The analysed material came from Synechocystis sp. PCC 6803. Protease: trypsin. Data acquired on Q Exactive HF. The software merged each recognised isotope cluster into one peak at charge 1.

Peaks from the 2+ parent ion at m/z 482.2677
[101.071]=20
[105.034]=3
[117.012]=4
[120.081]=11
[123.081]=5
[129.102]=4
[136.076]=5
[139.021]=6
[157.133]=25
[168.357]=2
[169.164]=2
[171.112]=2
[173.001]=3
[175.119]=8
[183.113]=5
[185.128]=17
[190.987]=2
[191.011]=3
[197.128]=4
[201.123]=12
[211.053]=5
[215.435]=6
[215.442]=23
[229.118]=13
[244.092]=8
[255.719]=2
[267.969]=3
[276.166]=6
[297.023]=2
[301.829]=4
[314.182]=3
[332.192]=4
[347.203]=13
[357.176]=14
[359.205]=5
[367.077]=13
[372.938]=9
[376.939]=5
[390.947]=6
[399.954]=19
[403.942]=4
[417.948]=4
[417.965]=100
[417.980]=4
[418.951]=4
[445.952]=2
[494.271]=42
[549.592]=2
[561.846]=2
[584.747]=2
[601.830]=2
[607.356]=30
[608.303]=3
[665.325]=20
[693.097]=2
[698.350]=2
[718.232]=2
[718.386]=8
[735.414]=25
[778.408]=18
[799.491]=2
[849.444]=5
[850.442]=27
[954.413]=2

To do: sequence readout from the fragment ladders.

The precursor appears at m/z 482.2677 with charge 2+; its neutral mass is 962.521 Da.

y ladder (C-terminus first), start = water + proton (19.018):
y1 175.119: +156.101 = R
y2 276.166: +101.047 = T
y3 347.203: +71.037 = A
y4 494.271: +147.068 = F
y5 607.356: +113.085 = L/I
y6 735.414: +128.058 = Q
y7 850.442: +115.028 = D
MH+ exceeds the last y ion by 113.09, corresponding to L/I

Reading the b ions from the N-terminus, with a proton (1.007) as the start:
b2 229.118: +228.111 = a gap that could be D + L/I, or E + V, or M + P
b3 357.176: +128.058 = Q

The assignment is LDQLFATR, and calculation gives its mass as 962.519 Da. These steps cannot tell L from I.

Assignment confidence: 0.99
Fragment ions:
- 101.071: Q immonium
- 120.081: F immonium
- 175.119: y1
- 201.123: a2
- 229.118: b2
- 276.166: y2
- 347.203: y3
- 357.176: b3
- 359.205: y6-18^2
- 494.271: y4
- 607.356: y5
- 718.386: y6-17
- 735.414: y6
- 850.442: y7